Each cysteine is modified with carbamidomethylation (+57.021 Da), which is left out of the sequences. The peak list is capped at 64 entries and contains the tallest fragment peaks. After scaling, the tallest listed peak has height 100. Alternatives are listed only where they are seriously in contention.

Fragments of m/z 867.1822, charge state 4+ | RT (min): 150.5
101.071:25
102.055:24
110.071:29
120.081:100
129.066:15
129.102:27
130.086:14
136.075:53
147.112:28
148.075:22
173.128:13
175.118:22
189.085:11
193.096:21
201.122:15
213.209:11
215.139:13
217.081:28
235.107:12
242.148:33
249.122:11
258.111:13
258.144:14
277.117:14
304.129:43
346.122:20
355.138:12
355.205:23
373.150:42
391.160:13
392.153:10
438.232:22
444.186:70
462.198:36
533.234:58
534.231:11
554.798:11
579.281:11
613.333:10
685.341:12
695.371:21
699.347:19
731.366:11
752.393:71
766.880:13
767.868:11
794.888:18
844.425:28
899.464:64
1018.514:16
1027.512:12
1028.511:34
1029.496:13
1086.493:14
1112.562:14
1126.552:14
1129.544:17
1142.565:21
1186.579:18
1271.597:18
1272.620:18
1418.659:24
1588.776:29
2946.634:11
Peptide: [Formyl]-FQSAAIGALQEASEAYLVGLFEDTNLCAIHAK
Estimated confidence: uncertain
Explained peaks: y1 147.112, y3 355.205, y6 699.347, y10 1142.565, y11 1271.597, y12 1418.659, y14 1588.776, y14^2 794.888, y15^2 844.425, b2 304.129, b3 391.160, b4 462.198, b5 533.234, y1-H2O 129.102, y1-NH3 130.086, y2-NH3 201.122, b3-H2O 373.150, b4-H2O 444.186, b11-H2O 1126.552, a1 148.075, int GA 129.066, int SE-CO 189.085, int SE 217.081, int AY 235.107, int LQ 242.148, int FE-CO 249.122, int FE 277.117, int EDT 346.122, immonium Q 101.071, immonium E 102.055, immonium H 110.071, immonium F 120.081, immonium Y 136.075

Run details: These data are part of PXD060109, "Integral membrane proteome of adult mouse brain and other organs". The specimen is from Mus musculus. Experimental condition: genotype: wild type; material: lung; extract: integral membrane fraction (carbonate-extracted); time: adult. The digestion used trypsin.